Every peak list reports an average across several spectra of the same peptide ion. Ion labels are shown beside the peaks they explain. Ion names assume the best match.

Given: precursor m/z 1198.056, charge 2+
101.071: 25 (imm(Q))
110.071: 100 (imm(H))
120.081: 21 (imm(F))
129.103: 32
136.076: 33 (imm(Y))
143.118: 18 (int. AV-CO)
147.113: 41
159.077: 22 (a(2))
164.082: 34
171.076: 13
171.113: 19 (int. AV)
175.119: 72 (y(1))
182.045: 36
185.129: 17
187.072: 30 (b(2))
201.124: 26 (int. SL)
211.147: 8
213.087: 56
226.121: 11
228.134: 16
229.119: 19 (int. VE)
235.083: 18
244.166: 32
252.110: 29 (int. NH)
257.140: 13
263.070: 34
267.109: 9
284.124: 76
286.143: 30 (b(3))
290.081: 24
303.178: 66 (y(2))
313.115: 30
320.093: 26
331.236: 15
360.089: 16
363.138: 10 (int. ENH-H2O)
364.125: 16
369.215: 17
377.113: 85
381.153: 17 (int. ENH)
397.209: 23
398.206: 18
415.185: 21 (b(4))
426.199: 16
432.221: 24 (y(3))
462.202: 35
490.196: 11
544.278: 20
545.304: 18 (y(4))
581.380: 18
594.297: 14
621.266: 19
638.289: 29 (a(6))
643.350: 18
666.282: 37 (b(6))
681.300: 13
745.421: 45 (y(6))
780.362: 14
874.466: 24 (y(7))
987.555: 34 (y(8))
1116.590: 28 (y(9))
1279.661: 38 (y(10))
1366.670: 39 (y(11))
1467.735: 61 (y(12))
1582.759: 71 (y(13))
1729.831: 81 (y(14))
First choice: N[Deamidated]AVENHFDTSYELESLLEQR
Estimated probability: 99%
Competing matches: none close
Modifications: deamidation on N1; Chemical formula: C103H155N27O39; Monoisotopic mass: 2394.0975 Da; Intensity explained: 55%; Backbone bonds with an ion: 16 of 19; Protein match: UTP--glucose-1-phosphate uridylyltransferase (galF, P0AAB6)

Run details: Species sampled: Escherichia coli. Fragmentation type: HCD.